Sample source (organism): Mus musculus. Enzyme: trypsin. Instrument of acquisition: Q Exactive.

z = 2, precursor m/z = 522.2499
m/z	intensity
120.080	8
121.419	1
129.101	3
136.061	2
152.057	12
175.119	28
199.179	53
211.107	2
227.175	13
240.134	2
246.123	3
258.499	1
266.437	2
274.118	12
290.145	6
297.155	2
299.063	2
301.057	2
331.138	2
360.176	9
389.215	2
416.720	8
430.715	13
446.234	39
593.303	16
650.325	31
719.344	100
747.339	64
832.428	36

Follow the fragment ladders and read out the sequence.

The uncharged mass of the precursor at m/z 522.2499 (2+) is 1042.485 Da.

y series, read from the C-terminus, starting from water plus a proton (19.018):
y1 175.119: +156.101 = R
y2 290.145: +115.026 = D
y3 389.215: +99.070 = V
y4 446.234: +57.019 = G
y5 593.303: +147.069 = F
y6 650.325: +57.022 = G
Delta (MH+ - last y): 393.17 = a gap, not read here

Together the steps give [gap 393.17]GFGVDR, with each open stretch written as its mass.

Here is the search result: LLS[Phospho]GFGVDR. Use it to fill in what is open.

393.17 Da is LLS[Phospho], whose residues add up to 393.166.
Whole peptide: calculated 1042.485 Da, measured 1042.485.

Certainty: 0.99
Peak assignments: 120.080 imm(F), 175.119 y1, 199.179 a2, 227.175 b2, 290.145 y2, 297.155 y5^2, 360.176 y7-H3PO4^2, 389.215 y3, 416.720 y8-H3PO4^2, 446.234 y4, 593.303 y5, 650.325 y6, 719.344 y7-H3PO4, 832.428 y8-H3PO4